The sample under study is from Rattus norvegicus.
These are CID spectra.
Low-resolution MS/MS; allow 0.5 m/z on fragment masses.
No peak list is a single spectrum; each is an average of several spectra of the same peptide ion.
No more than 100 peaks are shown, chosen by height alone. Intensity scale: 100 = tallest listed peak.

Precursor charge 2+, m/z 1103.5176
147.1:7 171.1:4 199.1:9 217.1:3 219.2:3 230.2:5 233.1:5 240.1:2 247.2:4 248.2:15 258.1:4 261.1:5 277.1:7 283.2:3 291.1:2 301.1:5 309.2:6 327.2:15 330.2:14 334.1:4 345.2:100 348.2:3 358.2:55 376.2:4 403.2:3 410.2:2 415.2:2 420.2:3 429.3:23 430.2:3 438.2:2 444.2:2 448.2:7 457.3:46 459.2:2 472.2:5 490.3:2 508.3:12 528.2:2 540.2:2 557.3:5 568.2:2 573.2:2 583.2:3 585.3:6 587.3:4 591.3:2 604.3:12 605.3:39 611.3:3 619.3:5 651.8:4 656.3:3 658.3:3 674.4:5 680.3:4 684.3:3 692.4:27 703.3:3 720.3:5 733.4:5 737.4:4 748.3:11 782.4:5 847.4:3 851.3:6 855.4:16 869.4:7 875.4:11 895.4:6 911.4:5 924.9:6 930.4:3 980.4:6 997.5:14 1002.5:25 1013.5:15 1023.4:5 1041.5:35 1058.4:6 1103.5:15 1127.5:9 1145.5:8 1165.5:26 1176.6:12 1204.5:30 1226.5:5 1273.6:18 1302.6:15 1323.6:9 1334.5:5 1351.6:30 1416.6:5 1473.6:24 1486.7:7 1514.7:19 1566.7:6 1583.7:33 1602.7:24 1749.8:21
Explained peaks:
m/z 147.1: y1
m/z 248.2: y2
m/z 345.2: y3
m/z 508.3: y4
m/z 605.3: y5
m/z 692.4: y6
m/z 855.4: y7
m/z 1002.5: y8
m/z 1165.5: y9
m/z 1302.6: y10
m/z 651.8: y10 2+
m/z 1416.6: y11
m/z 1473.6: y12
m/z 737.4: y12 2+
m/z 1602.7: y13
m/z 1749.8: y14
m/z 875.4: y14 2+
m/z 924.9: y15 2+
m/z 358.2: b3
m/z 457.3: b4
m/z 604.3: b5
m/z 733.4: b6
m/z 1041.5: b9
m/z 1204.5: b10
m/z 1351.6: b11
m/z 1514.7: b12
m/z 230.2: y2-H2O
m/z 327.2: y3-H2O
m/z 490.3: y4-H2O
m/z 674.4: y6-H2O
m/z 1023.4: b9-H2O
m/z 1334.5: b11-NH3
m/z 1583.7: b13-H2O
m/z 330.2: a3
m/z 429.3: a4
m/z 1013.5: a9
m/z 1176.6: a10
m/z 1323.6: a11
m/z 1486.7: a12
Candidate: Q[-17.0265]FVVFEGNHYFYSPYPTK - secure, 99%
Modifications: cyclisation to pyroglutamate on Q1
Formula: C109H140N22O28
Theoretical neutral mass: 2205.0207 Da
Share of listed intensity explained: 72%
From protein: Dolichyl-diphosphooligosaccharide--protein glycosyltransferase subunit 1 (Rpn1, P07153)
Organism: Rattus norvegicus
Stretches of unproven order: Q1-V3